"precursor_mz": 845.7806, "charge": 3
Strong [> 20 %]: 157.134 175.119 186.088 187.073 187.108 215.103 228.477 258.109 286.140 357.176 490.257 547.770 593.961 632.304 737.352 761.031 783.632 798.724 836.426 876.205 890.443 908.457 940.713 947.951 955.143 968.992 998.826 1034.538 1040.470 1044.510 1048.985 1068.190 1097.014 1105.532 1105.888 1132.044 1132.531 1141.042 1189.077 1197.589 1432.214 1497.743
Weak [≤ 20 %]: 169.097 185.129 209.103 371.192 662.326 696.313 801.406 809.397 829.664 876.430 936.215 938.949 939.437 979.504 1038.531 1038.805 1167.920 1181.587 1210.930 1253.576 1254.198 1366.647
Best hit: GQVVGFISQEPVLFGTTIMENIR, tentative
Peak labels: 175.119: y1; 186.088: b2; 662.326: y5; 801.406: y14-H2O²⁺; 1034.538: y9; 1181.587: y10

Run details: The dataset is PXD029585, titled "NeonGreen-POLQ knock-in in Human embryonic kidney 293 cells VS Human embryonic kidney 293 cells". Sample from Homo sapiens. Recorded for this sample: strain: HEK-293T; material: nuclear extract; extract: mNeonGreen-Trap immunoprecipitation. Enzyme: trypsin. Precursors were fragmented using HCD; instrument: Orbitrap Exploris 480.